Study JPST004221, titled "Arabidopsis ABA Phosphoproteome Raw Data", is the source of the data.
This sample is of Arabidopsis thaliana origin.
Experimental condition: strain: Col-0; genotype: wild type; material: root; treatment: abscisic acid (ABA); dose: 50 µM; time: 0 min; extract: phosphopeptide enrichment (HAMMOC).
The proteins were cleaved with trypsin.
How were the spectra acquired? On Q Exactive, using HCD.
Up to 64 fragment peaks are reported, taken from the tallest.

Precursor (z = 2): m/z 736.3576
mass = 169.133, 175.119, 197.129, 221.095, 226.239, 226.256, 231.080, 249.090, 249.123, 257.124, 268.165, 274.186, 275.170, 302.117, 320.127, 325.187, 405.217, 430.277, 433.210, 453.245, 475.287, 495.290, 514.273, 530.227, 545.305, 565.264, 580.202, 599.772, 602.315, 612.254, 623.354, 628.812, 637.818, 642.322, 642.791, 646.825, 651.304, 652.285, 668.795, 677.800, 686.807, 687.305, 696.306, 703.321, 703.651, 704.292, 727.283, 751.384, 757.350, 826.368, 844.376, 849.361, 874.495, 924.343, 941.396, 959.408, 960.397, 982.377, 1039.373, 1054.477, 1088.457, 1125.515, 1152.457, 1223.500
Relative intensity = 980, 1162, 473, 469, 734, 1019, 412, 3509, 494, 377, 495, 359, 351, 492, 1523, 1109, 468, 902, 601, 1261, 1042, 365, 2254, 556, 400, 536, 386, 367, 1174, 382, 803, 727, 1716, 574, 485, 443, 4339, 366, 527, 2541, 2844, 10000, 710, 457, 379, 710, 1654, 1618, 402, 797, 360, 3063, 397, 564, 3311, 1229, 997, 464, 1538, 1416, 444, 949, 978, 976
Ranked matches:
  GLPVQQPGT[Phospho]PNQR, very strong, 99%
Mods: phosphorylation on T9
Elemental formula: C59H99N20O22P
Theoretical neutral mass: 1470.6980 Da
Precursor mass error: +1.8 ppm
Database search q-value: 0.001
Observed mass: 1470.701 Da
Order not shown by the fragments: G1-L2, V4-Q5, P7-T9, P10-Q12
Peak annotations:
  175.119 y1
  268.165 b3
  325.187 internal PVQ
  453.245 internal PVQQ
  495.290 b5
  514.273 y4
  602.315 y11-H3PO4++
  623.354 b6
  642.791 y11-NH3++
  651.304 y11++
  751.384 y7-H3PO4
  849.361 y7
  959.408 y8-H2O
  960.397 y8-NH3
  1088.457 y9-NH3